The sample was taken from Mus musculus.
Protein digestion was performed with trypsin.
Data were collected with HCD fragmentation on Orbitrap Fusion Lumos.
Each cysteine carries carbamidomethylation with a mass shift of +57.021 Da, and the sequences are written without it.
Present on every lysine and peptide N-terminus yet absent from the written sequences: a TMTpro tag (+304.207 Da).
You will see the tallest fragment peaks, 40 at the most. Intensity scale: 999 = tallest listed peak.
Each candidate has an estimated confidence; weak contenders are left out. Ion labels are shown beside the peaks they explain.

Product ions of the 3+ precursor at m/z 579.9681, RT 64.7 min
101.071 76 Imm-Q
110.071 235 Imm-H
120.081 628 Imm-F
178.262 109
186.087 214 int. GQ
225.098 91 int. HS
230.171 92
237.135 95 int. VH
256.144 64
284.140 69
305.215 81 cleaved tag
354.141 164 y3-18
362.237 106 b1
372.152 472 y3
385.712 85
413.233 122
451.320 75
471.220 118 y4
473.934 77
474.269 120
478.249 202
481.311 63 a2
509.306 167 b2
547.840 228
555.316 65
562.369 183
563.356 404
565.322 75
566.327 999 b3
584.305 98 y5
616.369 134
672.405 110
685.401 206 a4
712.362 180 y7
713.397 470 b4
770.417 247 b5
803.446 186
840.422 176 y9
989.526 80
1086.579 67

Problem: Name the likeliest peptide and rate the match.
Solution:
- GFGFGQGAGALVHSE	near certain, 99%

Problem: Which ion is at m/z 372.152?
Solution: m/z 372.152 is y3: the last 3 residues (HSE), charge 1+.

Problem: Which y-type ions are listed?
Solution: y3, y4, y5, y7 and y9.

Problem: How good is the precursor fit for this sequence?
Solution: The m/z should be 579.9675 in theory, so the error is +1.0 ppm.

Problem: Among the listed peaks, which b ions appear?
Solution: b1, b2, b3, b4 and b5.